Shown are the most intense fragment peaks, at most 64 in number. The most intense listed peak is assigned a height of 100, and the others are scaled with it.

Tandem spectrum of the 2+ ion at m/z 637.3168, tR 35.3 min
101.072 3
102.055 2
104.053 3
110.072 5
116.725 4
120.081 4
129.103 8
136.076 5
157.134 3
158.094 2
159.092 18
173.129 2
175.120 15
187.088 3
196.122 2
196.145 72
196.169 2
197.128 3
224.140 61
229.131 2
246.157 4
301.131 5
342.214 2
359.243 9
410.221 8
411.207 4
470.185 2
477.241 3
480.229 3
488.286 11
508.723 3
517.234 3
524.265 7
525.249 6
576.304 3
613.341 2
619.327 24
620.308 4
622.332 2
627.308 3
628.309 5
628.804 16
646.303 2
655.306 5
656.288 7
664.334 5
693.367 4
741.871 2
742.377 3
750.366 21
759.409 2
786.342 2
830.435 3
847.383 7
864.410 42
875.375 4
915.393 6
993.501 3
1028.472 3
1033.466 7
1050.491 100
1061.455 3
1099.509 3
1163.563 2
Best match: unidentified
Neutral mass: 1272.619 Da

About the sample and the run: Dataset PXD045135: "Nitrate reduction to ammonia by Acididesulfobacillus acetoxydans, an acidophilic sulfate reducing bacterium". Sample from Acididesulfobacillus acetoxydans. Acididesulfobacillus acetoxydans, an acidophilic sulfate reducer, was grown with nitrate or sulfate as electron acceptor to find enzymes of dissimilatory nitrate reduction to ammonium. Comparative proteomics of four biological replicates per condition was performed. Sample conditions: strain: DSM 29876; material: cells; medium: anoxic basal medium with glycerol and yeast extract; time: mid-exponential phase; treatment: nitrate as electron acceptor (20 mM nitrate). Proteins were proteolysed with trypsin. Instrument and fragmentation method: Orbitrap Exploris 480, HCD.